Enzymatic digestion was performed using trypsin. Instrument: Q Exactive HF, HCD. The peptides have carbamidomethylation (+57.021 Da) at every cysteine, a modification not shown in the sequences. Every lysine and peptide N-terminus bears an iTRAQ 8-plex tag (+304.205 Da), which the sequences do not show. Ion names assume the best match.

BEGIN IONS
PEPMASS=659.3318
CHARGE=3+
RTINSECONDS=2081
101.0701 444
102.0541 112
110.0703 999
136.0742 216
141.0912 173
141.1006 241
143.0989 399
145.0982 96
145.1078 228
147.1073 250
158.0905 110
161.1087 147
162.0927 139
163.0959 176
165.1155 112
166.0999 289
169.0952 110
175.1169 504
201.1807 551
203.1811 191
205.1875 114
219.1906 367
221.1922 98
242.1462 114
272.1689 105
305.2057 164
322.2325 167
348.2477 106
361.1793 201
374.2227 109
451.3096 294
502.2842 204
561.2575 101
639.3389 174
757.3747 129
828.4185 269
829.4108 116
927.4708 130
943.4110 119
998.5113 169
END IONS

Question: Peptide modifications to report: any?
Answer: Affirmative: phosphorylation on S1.

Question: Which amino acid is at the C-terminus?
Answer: R, that is, arginine.

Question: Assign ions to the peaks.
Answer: imm. H (110.0703); y1 (175.1169); imm. Q (101.0701); y8 (828.4185); b2-H3PO4 (502.2842); y3 (361.1793); b3-H3PO4 (639.3389); y10 (998.5113); y9 (927.4708); y7 (757.3747); int AVA (242.1462); imm. E (102.0541); y1-NH3 (158.0905); y5 (561.2575)

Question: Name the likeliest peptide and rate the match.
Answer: S[Phospho]QHQLAVAVPAEGER
Chance of being right: 99%
Lower-ranked matches: none in contention